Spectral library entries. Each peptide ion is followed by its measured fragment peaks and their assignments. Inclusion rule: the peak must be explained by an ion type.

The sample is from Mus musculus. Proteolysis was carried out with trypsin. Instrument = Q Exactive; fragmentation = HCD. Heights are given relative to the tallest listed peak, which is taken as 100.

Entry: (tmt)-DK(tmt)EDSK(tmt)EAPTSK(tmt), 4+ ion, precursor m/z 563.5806
230.171(100) <cleaved tag>
345.197(23) <b_1>
376.276(21) <y_1>
416.253(13) <b_3^2+>
463.308(29) <y_2>
464.277(6) <b_6^3+>
464.613(6) <b_6^3+ 13C>
473.767(71) <b_4^2+>
507.292(43) <b_7^3+>
530.969(16) <b_8^3+>
531.303(18) <b_8^3+ 13C>
559.078(9) <precursor-H2O^4+>
559.327(14) <precursor-NH3^4+>
574.341(11) <internal-SK(tmt)E>
636.375(12) <y_11^3+>
645.379(6) <internal-SK(tmt)EA>
653.394(28) <y_8^2+>
661.409(65) <y_4>
732.447(22) <y_5>
760.433(10) <b_7^2+>
795.955(6) <b_8^2+>
861.494(7) <y_6>
946.528(10) <b_4>
Match confidence: 99%

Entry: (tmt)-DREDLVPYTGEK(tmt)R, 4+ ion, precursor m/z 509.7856
102.056(4) <imm E>
112.087(8) <imm R-NH3>
136.076(6) <imm Y>
158.093(7) <y_1-NH3>
175.119(42) <y_1>
230.171(34) <cleaved tag>
233.129(17) <internal-PY-CO>
251.153(10) <b_2^2+>
261.123(6) <internal-PY>
266.692(36) <y_2^2+>
315.675(9) <b_3^2+>
345.198(10) <b_1>
373.188(100) <b_4^2+>
429.730(19) <b_5^2+>
479.264(30) <b_6^2+>
483.290(86) <b_2-H2O>
491.781(5) <y_6^2+>
527.791(8) <b_7^2+>
540.307(45) <y_7^2+>
580.833(15) <y_8-H2O^2+>
589.840(7) <y_8^2+>
609.324(4) <b_8^2+>
728.342(17) <b_4-NH3>
745.367(6) <b_4>
841.423(6) <b_5-NH3>
858.451(4) <b_5>
957.518(4) <b_6>
1079.603(4) <y_7>
Match confidence: 99%

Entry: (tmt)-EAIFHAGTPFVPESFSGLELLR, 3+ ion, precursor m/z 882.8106
110.072(100) <imm H>
120.081(18) <imm F>
175.119(10) <y_1>
199.108(9) <internal-TP>
209.104(6) <internal-HA>
217.134(29) <internal-PF-CO>
227.103(7) <internal-PE>
230.171(7) <cleaved tag>
245.129(24) <internal-PF>
257.140(3) <internal-FH-CO>
285.135(3) <internal-FH>
314.135(3) <internal-PES>
331.219(3) <a_1>
344.197(3) <internal-PFV>
359.213(10) <b_1>
401.287(5) <y_3>
402.256(5) <a_2>
414.235(31) <b_5^2+>
430.250(29) <b_2>
449.753(11) <b_6^2+>
478.264(12) <b_7^2+>
515.340(6) <a_3>
519.783(20) <b_8-H2O^2+>
543.334(43) <b_3>
662.408(7) <a_4>
690.403(62) <b_4>
787.470(3) <y_7>
827.462(6) <b_5>
898.499(4) <b_6>
899.503(4) <b_6 13C>
1021.570(5) <y_9>
1247.664(10) <y_11>
Match confidence: 99%

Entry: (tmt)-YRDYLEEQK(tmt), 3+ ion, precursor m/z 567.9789
101.072(6) <imm Q>
102.056(22) <imm E>
136.076(36) <imm Y>
230.171(100) <cleaved tag>
275.171(9) <b_2^2+>
332.685(35) <b_3^2+>
376.276(55) <y_1>
414.217(9) <b_4^2+>
470.761(6) <b_5^2+>
487.309(13) <y_2-NH3>
504.335(17) <y_2>
535.279(10) <b_6^2+>
633.379(15) <y_3>
647.335(37) <b_3-NH3>
762.420(7) <y_4>
810.398(17) <b_4-NH3>
923.482(8) <b_5-NH3>
Match confidence: 99%

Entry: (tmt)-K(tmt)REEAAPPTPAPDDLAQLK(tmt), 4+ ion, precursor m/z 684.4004
101.072(4) <imm Q>
141.102(8) <internal-AP-CO>
169.097(6) <internal-AP>
185.092(6) <internal-PD-CO>
200.103(6) <internal-AQ>
213.087(16) <internal-PD>
230.170(28) <cleaved tag>
278.150(5) <internal-PPT-H2O>
296.161(3) <internal-PPT>
328.114(78) <internal-PDD>
376.276(100) <y_1>
414.252(18) <b_7^3+>
436.790(4) <b_3^2+>
441.198(8) <internal-PDDL>
480.285(5) <b_9^3+>
489.360(67) <y_2>
496.204(8) <internal-PAPDD>
501.312(8) <b_4^2+>
512.236(4) <internal-PDDLA>
536.830(8) <b_5^2+>
572.348(24) <b_6^2+>
599.410(6) <y_3-H2O>
600.392(17) <y_3-NH3>
617.419(32) <y_3>
620.875(20) <b_7^2+>
669.403(7) <b_8^2+>
671.430(4) <y_4-NH3>
688.456(24) <y_4>
710.920(27) <b_9-H2O^2+>
711.421(27) <b_9-H2O^2+ 13C>
719.925(28) <b_9^2+>
768.452(5) <b_10^2+>
803.970(23) <b_11^2+>
804.471(31) <b_11^2+ 13C>
967.523(12) <b_14^2+>
968.025(18) <b_14^2+ 13C>
1115.696(3) <a_6>
1143.690(7) <b_6>
Match confidence: 99%